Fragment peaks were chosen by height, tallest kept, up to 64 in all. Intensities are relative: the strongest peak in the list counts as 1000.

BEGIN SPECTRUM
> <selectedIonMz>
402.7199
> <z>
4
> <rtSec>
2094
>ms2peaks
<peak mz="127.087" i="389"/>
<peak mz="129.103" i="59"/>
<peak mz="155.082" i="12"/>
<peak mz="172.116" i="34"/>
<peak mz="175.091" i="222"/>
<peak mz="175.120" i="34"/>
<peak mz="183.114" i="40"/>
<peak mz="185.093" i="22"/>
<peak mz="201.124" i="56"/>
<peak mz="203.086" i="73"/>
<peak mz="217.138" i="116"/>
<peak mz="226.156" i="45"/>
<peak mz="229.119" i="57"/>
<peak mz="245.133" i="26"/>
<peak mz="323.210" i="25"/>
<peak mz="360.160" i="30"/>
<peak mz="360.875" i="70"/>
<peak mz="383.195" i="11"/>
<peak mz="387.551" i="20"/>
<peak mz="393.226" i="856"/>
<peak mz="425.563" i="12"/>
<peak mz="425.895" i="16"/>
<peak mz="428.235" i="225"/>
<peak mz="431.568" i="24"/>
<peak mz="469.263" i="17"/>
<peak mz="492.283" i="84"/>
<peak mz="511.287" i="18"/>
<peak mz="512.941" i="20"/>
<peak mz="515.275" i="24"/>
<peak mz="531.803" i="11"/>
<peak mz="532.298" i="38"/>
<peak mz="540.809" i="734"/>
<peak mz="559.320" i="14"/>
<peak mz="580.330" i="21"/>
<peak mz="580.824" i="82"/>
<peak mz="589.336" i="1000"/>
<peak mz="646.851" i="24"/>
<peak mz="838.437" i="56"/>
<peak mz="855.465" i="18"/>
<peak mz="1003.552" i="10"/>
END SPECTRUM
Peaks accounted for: 127.087 int GP-CO | 155.082 int GP | 175.091 a2 | 175.120 y1 | 185.093 int PS | 201.124 int LD-CO | 203.086 b2 | 217.138 int ML-CO | 226.156 int PK | 229.119 int LD | 245.133 int ML | 323.210 int PPK | 360.160 int MLD | 360.875 y9³⁺ | 393.226 y10³⁺ | 428.235 y7²⁺ | 431.568 y11³⁺ | 469.263 y12³⁺ | 492.283 y8²⁺ | 512.941 y13³⁺ | 515.275 y4 | 531.803 y9-H2O²⁺ | 532.298 y9-NH3²⁺ | 540.809 y9²⁺ | 580.330 y10-H2O²⁺ | 580.824 y10-NH3²⁺ | 589.336 y10²⁺ | 646.851 y11²⁺ | 838.437 y7-NH3 | 855.465 y7
Possible sequences:
  AMLDPPKPSRGPWR (confident, 99%)
Modifications: none; Formula: C72H114N22O18S; Theoretical neutral mass: 1606.8402 Da; Order not fixed by the main ion series: P8-R10, G11-W13

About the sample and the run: Species: Homo sapiens. The proteins underwent trypsin digestion. The fragmentation method was HCD.